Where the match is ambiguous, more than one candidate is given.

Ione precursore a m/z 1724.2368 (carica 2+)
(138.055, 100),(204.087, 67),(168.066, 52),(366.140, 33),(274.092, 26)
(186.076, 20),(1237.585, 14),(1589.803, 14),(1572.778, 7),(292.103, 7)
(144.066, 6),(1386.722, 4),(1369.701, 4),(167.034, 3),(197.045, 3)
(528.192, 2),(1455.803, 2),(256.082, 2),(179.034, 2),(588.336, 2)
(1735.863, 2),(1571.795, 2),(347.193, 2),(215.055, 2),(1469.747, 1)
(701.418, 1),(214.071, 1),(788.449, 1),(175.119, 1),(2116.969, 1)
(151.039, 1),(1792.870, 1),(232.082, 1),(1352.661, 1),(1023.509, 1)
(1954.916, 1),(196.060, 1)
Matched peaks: 138.055 is HexNAc fragment, 144.066 is HexNAc fragment, 168.066 is HexNAc-2H2O, 186.076 is HexNAc-H2O, 204.087 is HexNAc, 274.092 is NeuAc-H2O, 292.103 is NeuAc, 347.193 is y3, 366.140 is HexHexNAc, 528.192 is Hex2HexNAc, 588.336 is y5, 701.418 is y6, 788.449 is y7, 1023.509 is b9-NH3, 1386.722 is Y0, 1589.803 is Y1, 1735.863 is Y1+Fuc, 1792.870 is Y2, 1954.916 is Y3, 2116.969 is Y4
Assignment: QELN[Glycan:HexNAc4Hex5Fuc1NeuAc1]NSLQLAEK isolated at M+1 (0.90)
Monoisotopic mass: 3445.4500 Da | Bonds covered: 4 of 11 | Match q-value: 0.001 | Source protein: Clusterin (CLU, Q29482) | Taxon: Equus caballus | Precursor neutral mass: 3446.459 Da (M+1 peak)

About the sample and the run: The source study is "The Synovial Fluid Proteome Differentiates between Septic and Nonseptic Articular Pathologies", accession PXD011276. Origin (species): Equus caballus. The sample: material: synovial fluid; health: osteochondrosis; extract: ProteoMiner low-abundance protein enrichment, on-bead tryptic digest. Digestion: trypsin. Data were collected on Q Exactive.